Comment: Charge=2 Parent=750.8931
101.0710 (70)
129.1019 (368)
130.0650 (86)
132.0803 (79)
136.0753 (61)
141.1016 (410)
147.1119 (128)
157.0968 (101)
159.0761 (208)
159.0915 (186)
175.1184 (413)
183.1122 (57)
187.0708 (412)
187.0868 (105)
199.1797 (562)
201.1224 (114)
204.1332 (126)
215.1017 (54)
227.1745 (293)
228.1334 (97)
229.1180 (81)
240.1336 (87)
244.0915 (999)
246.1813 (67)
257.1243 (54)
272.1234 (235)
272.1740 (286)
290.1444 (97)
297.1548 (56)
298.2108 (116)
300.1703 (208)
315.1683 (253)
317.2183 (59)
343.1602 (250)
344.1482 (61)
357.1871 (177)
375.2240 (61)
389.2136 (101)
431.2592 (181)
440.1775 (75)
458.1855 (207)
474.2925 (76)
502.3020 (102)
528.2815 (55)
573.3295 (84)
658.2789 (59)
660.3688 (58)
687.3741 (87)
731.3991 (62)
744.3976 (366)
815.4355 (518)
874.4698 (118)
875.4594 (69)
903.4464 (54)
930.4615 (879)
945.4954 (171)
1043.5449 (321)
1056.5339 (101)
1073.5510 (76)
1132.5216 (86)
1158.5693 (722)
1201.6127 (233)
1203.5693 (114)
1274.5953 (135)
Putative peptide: LWGAQASNEINLGK (confidence 99%)
Molecular formula: C66H105N19O21
Share of listed intensity explained: 20%
Precursor neutral mass: 1499.772 Da
Order not fixed by the main ion series: L1-W2, A6-I10
Marked peaks:
147.1119: y1+
204.1332: y2+
317.2183: y3+
431.2592: y4+
945.4954: y9+
1073.5510: y10+
1201.6127: y12+
300.1703: b2+
357.1871: b3+
129.1019: y1-H2O+
1056.5339: y10-NH3+
528.2815: y10-H2O++
272.1740: a2+
101.0710: immonium Q
159.0915: immonium W

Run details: Digestion: trypsin. Spectra from Q Exactive HF-X.